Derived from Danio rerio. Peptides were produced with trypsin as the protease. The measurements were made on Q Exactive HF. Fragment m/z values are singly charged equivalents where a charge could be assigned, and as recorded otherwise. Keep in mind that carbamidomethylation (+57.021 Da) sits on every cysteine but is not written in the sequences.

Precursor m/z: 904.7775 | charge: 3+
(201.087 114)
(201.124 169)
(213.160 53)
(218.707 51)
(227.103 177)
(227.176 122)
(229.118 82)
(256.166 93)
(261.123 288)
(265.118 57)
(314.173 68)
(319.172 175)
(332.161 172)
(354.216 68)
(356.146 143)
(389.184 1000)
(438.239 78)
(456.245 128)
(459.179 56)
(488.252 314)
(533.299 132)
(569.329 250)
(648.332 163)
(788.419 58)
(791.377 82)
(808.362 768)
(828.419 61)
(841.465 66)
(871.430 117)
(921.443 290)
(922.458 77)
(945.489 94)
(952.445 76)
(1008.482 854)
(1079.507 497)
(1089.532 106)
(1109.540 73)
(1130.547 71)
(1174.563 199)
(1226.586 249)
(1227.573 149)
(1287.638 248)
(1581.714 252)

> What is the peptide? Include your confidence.
  EALAALLTYANPEEFASLCDTLGSR (very strong, 99%)

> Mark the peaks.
[(201.09, "b2"), (201.12, "SL internal"), (227.10, "PE internal"), (227.18, "LL internal"), (256.17, "ALA internal"), (265.12, "TY internal"), (314.17, "b3"), (319.17, "y3"), (356.15, "PEE internal"), (438.24, "b5-H2O"), (456.25, "b5"), (533.30, "y5"), (569.33, "b6"), (648.33, "y6"), (791.38, "y14(2+)"), (808.36, "y7"), (921.44, "y8"), (1008.48, "y9"), (1079.51, "y10"), (1226.59, "y11"), (1581.71, "y14")]